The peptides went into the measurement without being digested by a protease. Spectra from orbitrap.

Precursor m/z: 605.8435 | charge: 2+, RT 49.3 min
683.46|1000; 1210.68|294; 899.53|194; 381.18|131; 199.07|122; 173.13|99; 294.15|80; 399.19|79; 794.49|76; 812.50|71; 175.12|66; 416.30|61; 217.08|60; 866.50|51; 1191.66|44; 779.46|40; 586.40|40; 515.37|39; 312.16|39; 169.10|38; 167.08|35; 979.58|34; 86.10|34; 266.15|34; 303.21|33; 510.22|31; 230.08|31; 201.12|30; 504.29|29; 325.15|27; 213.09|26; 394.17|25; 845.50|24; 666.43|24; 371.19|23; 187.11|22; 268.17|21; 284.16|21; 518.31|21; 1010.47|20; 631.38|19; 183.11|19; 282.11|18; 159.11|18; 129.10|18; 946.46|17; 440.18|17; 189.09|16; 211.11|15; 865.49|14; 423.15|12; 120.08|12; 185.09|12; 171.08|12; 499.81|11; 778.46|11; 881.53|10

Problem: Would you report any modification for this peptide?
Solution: Yes, it bears cyclisation to pyroglutamate on the N-terminus.

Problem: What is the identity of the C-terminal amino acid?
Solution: R, that is, arginine.

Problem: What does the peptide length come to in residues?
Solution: 11 residues.

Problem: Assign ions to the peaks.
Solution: y1 +R 175.12, y2 +K 303.21, y3 +I 416.30, y4 +V 515.37, y5 +A 586.40, y6 +P 683.46, y7 +E 812.50, y8 +S 899.53, y9++ +V 499.81, b2 +(pyro)-QT 213.09, b3 +V 312.16, b4 +S 399.19, y6-NH3 666.43, y7-H2O 794.49, y8-H2O 881.53, b3-H2O 294.15, b4-H2O 381.18, b5-H2O 510.22, a2 185.09, a3 284.16, a4 371.19, parent 1210.68, int. VS-CO 159.11, int. PA 169.10, int. TV-CO 173.13, int. TV-H2O 183.11, int. VS 187.11, int. SE-CO 189.09, int. SE-H2O 199.07, int. TV 201.12, int. SE 217.08, int. PAV 268.17, L/I immonium 86.10

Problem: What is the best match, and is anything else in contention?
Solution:
* (pyro)-QTVSEPAVIKR [0.99]

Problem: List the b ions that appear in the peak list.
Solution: b2, b3 and b4.

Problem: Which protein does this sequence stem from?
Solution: HBS1-like protein (HBS1L, Q9Y450), residues 605 to 615.